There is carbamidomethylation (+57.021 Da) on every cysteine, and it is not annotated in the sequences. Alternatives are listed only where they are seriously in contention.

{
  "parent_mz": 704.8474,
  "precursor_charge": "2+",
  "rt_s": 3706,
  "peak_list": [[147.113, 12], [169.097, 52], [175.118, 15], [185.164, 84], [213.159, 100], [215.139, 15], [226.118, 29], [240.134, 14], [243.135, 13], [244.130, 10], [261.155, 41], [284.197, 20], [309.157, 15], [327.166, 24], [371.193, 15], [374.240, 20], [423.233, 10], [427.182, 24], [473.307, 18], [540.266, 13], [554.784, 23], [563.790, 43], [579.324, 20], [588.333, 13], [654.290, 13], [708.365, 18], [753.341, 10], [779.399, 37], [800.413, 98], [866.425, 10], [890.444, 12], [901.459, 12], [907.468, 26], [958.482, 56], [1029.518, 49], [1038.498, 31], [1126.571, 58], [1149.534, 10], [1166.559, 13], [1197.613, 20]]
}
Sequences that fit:
#1 IEQMQAEGVTFR (0.99)
Theoretical neutral mass: 1407.6816 Da
Explained intensity: 21%
Bonds covered: 8 of 11
Source protein: Glutamate synthase, 4Fe-4S protein, small subunit (gltD, Q1LI92)
Position in protein: 200-211
Precursor neutral mass: 1407.680 Da
Order not fixed by the main ion series: I1-E2, G8-V9, T10-F11
Peak annotations: 175.118 = y1; 215.139 = a2; 243.135 = b2; 371.193 = b3; 423.233 = y3; 579.324 = y5; 708.365 = y6; 779.399 = y7; 890.444 = y8-NH3; 907.468 = y8; 1038.498 = y9; 1149.534 = y10-NH3; 1166.559 = y10

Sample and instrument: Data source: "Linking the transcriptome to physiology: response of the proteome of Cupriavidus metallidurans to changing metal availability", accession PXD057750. The biological material was derived from Cupriavidus metallidurans CH34. Protein cleavage by trypsin. Note that the data were acquired on Orbitrap Exploris 480 with HCD fragmentation.